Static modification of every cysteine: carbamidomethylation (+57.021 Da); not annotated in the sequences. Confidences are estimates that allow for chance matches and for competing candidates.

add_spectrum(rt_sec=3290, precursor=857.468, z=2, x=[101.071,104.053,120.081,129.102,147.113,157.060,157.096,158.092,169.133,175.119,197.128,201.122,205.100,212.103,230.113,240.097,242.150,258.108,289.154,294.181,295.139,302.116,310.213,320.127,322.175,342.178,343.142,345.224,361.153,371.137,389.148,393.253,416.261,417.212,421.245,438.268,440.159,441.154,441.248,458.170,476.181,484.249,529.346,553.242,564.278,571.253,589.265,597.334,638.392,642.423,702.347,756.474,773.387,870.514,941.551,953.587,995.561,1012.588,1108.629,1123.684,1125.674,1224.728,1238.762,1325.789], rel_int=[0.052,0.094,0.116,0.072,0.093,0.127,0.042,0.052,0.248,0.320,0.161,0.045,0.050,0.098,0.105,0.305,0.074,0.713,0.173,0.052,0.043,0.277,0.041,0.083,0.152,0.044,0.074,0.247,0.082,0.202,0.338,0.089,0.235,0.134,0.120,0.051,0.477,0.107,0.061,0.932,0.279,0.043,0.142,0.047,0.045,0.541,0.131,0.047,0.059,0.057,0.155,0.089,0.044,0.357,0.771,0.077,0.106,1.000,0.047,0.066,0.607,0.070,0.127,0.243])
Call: [+42.0106]-NTMSLLAANNLLAGLR (prob. 0.99)
Share of listed intensity explained: 75%
Taxon: Homo sapiens
Stretches of unproven order: G14-L15
Peak annotations: 104.05 is imm M, 157.06 is b1, 158.09 is y1-17, 175.12 is y1, 201.12 is int(SL), 230.11 is a2, 240.10 is b2-18, 242.15 is int(LAG), 258.11 is b2, 302.12 is int(TMS-18), 320.13 is int(TMS), 342.18 is int(NNL), 345.22 is y3, 361.15 is a3, 371.14 is b3-18, 389.15 is b3, 416.26 is y4, 458.17 is b4-18, 476.18 is b4, 529.35 is y5, 571.25 is b5-18, 589.27 is b5, 642.42 is y6, 702.35 is b6, 756.47 is y7, 773.39 is b7, 870.51 is y8, 941.55 is y9, 995.56 is y10-17, 1012.59 is y10, 1125.67 is y11, 1238.76 is y12, 1325.79 is y13

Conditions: Sample species: Homo sapiens. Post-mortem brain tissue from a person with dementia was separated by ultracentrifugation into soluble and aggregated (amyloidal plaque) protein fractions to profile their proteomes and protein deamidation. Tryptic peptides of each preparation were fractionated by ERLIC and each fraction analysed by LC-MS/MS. Conditions of this sample: run type: fraction series; material: post-mortem brain tissue; clinical group: dementia; fraction: ERLIC fraction 04. For digestion, trypsin was used. The fragments were produced by HCD.